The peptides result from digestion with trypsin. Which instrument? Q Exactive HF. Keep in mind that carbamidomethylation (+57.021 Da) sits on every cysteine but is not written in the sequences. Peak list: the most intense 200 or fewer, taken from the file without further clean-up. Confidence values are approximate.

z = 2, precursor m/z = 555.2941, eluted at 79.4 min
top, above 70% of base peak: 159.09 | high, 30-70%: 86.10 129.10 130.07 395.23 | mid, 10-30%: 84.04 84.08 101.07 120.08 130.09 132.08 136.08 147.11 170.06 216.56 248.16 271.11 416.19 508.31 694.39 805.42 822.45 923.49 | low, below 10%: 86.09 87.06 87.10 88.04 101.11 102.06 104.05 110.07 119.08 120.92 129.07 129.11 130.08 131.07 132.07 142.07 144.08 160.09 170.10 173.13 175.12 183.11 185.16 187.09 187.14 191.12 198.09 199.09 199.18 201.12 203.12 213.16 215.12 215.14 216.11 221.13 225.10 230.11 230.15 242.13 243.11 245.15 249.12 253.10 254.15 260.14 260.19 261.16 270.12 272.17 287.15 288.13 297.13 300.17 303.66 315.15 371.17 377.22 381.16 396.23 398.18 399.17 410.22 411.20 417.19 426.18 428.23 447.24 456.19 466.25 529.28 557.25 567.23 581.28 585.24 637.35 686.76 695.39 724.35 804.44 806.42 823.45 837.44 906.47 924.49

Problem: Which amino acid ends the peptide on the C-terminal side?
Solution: That is lysine (K).

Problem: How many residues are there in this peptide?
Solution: 8 residues.

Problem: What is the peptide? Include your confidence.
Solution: WTQWIFTK (prob. 99%)

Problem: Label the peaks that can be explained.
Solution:
84.04 Imm-Q-NH3
84.08 Imm-K-NH3
86.10 Imm-L/I
87.10 Imm-L/I M+1
101.07 Imm-Q
101.11 Imm-K
120.08 Imm-F
129.10 y1-H2O
130.09 y1-NH3
147.11 y1
159.09 Imm-W
160.09 Imm-W M+1
221.13 int(FT-CO)
230.11 int(TQ)
230.15 y2-H2O
248.16 y2
249.12 int(FT)
260.14 a2
261.16 int(IF)
270.12 b2-H2O
272.17 int(WI-CO)
288.13 b2
300.17 int(WI)
315.15 int(QW)
377.22 y3-H2O
395.23 y3
396.23 y3 M+1
398.18 b3-H2O
399.17 b3-NH3
416.19 b3
417.19 b3 M+1
428.23 int(QWI)
447.24 int(WIF)
508.31 y4
529.28 int(TQWI)
585.24 b4-NH3
694.39 y5
695.39 y5 M+1
804.44 y6-H2O
805.42 y6-NH3
806.42 y6-NH3 M+1
822.45 y6
823.45 y6 M+1
906.47 y7-NH3
923.49 y7
924.49 y7 M+1